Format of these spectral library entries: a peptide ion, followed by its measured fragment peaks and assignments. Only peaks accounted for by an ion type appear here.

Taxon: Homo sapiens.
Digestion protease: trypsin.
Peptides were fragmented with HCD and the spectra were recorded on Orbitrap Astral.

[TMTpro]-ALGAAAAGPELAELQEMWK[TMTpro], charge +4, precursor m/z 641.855
159.093	38 [imm. W]
284.124	19 [internal GPE]
314.171	12 [internal ELA]
340.188	8 [internal PEL]
355.159	17 [internal AGPE]
371.190	10 [internal ELQ]
376.254	11 [b(1)]
411.222	10 [internal PELA]
451.321	100 [y(1)]
540.267	10 [internal PELAE]
546.358	29 [b(3)]
617.391	66 [b(4)]
637.399	62 [y(2)]
653.351	8 [internal PELAEL]
688.428	72 [b(5)]
759.469	30 [b(6)]
768.437	20 [y(3)]
830.511	21 [b(7)]
887.528	29 [b(8)]
897.474	8 [y(4)]
How sure: 0.99

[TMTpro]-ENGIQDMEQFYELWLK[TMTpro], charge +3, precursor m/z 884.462
120.080	31 [imm. F]
136.075	59 [imm. Y]
305.214	13 [tag ion]
434.262	19 [b(1)]
440.182	14 [internal FYE]
451.318	100 [y(1)]
564.401	47 [y(2)]
605.317	25 [b(3)]
718.408	29 [b(4)]
733.449	13 [y(3)-NH3]
846.469	10 [b(5)]
878.447	11 [precursor-H2O³⁺]
961.492	11 [b(6)]
1092.525	16 [b(7)]
1221.570	22 [b(8)]
How sure: 0.99